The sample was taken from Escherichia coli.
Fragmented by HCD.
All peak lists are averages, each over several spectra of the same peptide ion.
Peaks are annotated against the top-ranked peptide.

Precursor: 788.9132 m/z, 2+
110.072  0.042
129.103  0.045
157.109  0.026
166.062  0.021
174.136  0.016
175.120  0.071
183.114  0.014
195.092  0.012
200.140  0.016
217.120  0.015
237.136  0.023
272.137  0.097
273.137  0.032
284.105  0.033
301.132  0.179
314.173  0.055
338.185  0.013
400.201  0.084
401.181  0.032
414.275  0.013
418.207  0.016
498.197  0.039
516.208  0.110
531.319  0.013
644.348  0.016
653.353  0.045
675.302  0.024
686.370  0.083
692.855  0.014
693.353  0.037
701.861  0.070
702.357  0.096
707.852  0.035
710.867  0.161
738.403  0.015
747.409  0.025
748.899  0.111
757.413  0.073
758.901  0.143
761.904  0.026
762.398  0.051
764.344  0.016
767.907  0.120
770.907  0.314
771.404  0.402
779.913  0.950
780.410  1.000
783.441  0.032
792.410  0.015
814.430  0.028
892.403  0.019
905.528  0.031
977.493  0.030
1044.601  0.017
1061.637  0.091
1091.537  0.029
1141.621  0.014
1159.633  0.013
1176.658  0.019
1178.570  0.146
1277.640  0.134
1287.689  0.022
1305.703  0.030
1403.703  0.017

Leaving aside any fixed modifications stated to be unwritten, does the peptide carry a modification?
No, there is none to report.

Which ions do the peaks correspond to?
175.120 (y1+) | 338.185 (y2+) | 905.528 (y7+) | 1061.637 (y8+) | 531.319 (y8++) | 1176.658 (y9+) | 1305.703 (y10+) | 653.353 (y10++) | 710.867 (y11++) | 272.137 (b2+) | 401.181 (b3+) | 516.208 (b4+) | 701.861 (b11++) | 157.109 (y1-H2O+) | 1044.601 (y8-NH3+) | 1159.633 (y9-NH3+) | 1287.689 (y10-H2O+) | 644.348 (y10-H2O++) | 1403.703 (y11-NH3+) | 702.357 (y11-NH3++) | 498.197 (b4-H2O+) | 692.855 (b11-H2O++) | 779.913 (parent-H2O++) | 780.410 (parent-NH3++) | 273.137 (b2+ isotope)

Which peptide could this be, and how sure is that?
RDEDRLVQLNYR (0.99)

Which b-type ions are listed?
b2, b3, b4 and b11.